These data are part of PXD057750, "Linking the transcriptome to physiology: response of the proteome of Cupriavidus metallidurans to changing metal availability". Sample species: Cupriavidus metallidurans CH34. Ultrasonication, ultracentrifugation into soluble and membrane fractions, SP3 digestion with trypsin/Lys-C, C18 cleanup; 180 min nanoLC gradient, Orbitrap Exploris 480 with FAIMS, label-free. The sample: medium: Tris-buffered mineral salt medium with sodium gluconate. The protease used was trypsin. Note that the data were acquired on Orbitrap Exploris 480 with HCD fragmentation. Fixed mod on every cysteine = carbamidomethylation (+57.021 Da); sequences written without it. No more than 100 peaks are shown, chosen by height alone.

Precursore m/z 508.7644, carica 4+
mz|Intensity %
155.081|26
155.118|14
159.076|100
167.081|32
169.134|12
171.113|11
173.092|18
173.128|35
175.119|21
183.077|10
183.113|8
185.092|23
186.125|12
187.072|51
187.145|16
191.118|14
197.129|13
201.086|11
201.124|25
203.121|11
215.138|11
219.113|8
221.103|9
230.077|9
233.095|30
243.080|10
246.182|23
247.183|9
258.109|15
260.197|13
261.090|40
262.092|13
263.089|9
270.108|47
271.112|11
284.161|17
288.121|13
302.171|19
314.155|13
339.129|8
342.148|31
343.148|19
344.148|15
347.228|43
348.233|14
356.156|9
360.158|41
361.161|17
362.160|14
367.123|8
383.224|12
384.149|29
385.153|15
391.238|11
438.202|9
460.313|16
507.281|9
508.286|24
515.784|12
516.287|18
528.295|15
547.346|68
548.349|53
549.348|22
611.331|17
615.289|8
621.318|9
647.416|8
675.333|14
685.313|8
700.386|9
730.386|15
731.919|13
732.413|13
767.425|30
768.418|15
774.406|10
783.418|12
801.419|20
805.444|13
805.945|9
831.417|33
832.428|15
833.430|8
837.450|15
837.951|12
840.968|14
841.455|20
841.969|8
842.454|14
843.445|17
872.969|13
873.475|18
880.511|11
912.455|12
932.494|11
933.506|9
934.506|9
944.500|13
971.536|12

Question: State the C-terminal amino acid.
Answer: K = lysine.

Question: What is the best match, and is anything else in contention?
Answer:
1. TGEAFERPVTLGVM[+15.9949]HMLK (confidence 0.98)

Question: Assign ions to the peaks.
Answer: b2+ (159.076); internal-GEA (258.109); y2+ (260.197); b3-H2O+ (270.108); b3-H2O+ 13C (271.112); b3+ (288.121); y3+ (391.238); y4+ (528.295); y5-CH4SO+ (611.331); b12-NH3++ (621.318); y5+ (675.333); y7-CH4SO+ (767.425); y6+ (774.406); y14-CH4SO++ (805.444); y14-CH4SO++ 13C (805.945); y7+ (831.417); y14++ (837.450); y14++ 13C (837.951); y15-CH4SO++ (840.968); y15++ (872.969); y15++ 13C (873.475); y8-CH4SO+ (880.511); y8+ (944.500)

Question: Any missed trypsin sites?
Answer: No.

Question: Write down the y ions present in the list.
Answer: y2, y3, y4, y5, y6, y7, y8, y14 and y15.